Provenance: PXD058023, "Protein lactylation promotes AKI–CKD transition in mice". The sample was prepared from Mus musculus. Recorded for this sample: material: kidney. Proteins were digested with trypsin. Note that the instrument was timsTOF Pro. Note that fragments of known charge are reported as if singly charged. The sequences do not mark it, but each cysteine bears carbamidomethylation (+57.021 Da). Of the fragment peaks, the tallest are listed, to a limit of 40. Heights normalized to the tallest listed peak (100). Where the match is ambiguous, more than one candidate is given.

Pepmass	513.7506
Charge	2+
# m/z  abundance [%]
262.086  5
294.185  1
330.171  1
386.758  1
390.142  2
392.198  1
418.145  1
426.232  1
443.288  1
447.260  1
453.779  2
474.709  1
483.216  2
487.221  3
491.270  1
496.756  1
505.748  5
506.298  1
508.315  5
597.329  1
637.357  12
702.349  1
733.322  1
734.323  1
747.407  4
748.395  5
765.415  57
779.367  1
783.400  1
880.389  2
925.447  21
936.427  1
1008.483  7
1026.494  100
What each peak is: y2 +FK 294.185 | y3 +K[hydroxyisobutyryl] 508.315 | y4 +E 637.357 | y5 +Q 765.415 | y6 +C 925.447 | b2 +TC 262.086 | b3 +Q 390.142 | b5 +EK[hydroxyisobutyryl] 733.322 | b6 +F 880.389 | y5-H2O 747.407 | y5-NH3 748.395 | parent 1026.494
Hits:
  TCQEK[hydroxyisobutyryl]FK [0.90]
Error: +1.4 ppm | Bond coverage: 6 of 6 | Precursor neutral mass: 1025.487 Da | Order not fixed by the main ion series: none